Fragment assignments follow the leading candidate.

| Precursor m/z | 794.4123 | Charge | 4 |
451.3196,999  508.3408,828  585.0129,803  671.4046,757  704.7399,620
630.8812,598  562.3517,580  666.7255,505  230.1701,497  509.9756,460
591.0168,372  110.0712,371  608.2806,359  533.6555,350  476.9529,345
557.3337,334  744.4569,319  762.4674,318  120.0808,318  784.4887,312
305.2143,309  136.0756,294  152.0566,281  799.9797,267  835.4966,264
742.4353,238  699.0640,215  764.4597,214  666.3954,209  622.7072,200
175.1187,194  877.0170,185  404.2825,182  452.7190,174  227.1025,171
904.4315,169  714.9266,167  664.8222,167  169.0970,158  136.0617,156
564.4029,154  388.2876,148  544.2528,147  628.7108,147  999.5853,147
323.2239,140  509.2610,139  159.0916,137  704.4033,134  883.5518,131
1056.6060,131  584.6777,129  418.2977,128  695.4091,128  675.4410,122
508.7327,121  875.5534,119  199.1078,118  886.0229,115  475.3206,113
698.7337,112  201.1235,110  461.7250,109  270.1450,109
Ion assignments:
175.12 → y1 +R
904.43 → b6-H2O
159.09 → imm. W
305.21 → tag ion
Peptide candidates:
1. [+304.2071]-EDGTQSLIIVPATPSDSGEWTVVAQNR, 60%
2. [+304.2071]-VASWDFVEATQRTNC[+57.0215]SC[+57.0215]LRHK[+304.2071] isolated at M+1, 10%
3. other, 30%
The fragments do not clearly separate these candidates.
Observed mass: 3173.620 Da

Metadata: Organism of origin: Homo sapiens. Proteolysis: trypsin. Mass spectrometer Orbitrap Exploris 480, fragmentation HCD.